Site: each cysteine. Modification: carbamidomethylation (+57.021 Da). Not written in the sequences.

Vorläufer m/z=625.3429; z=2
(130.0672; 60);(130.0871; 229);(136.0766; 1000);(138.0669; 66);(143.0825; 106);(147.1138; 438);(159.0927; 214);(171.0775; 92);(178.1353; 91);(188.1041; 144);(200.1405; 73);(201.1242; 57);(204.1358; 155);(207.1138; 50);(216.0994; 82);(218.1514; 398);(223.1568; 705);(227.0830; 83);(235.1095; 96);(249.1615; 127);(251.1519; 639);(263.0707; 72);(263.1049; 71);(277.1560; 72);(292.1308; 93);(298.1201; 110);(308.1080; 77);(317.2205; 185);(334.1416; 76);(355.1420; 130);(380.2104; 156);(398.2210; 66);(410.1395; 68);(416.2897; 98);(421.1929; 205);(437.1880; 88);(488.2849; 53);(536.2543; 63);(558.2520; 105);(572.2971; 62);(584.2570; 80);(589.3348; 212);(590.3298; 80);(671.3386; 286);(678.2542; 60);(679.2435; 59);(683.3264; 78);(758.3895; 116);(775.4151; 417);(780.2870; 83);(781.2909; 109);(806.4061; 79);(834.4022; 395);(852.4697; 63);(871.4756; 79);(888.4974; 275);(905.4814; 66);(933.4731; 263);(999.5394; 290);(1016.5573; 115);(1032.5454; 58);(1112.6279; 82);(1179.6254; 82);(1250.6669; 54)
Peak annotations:
mz,ion
147.1138,y1
218.1514,y2
317.2205,y3
416.2897,y4
852.4697,y7
999.5394,y8
1112.6279,y9
251.1519,b2
398.2210,b3
558.2520,b4
671.3386,b5
834.4022,b6
933.4731,b7
1032.5454,b8
130.0871,y1-NH3
200.1405,y2-H2O
201.1242,y2-NH3
380.2104,b3-H2O
223.1568,a2
806.4061,a6
905.4814,a7
249.1615,internal LY-CO
277.1560,internal LY
308.1080,internal FC
421.1929,internal LFC
437.1880,internal CLY
536.2543,internal CLYV
584.2570,internal FCLY
136.0766,immonium Y
Peptide call: HLFCLYVVAK
Chance of being right: 99%
Could also be: none
Chemical formula: C60H92N14O13S
Calculated mass: 1248.6689 Da
Precursor error: +1.9 ppm
Share of listed intensity explained: 63%
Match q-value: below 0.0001
From protein: carnitine O-palmitoyltransferase (101737109, A0A8R2AIX3)
Observed mass: 1248.671 Da
Stretches of unproven order: none

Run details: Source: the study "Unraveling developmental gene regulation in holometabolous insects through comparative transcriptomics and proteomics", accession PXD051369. Sampled organism(s): Bombyx mori. Sample conditions: material: whole animal; time: egg, freshly laid (white); stage: egg. The sample was digested using trypsin. Instrument: Orbitrap Exploris 480; fragmentation: HCD.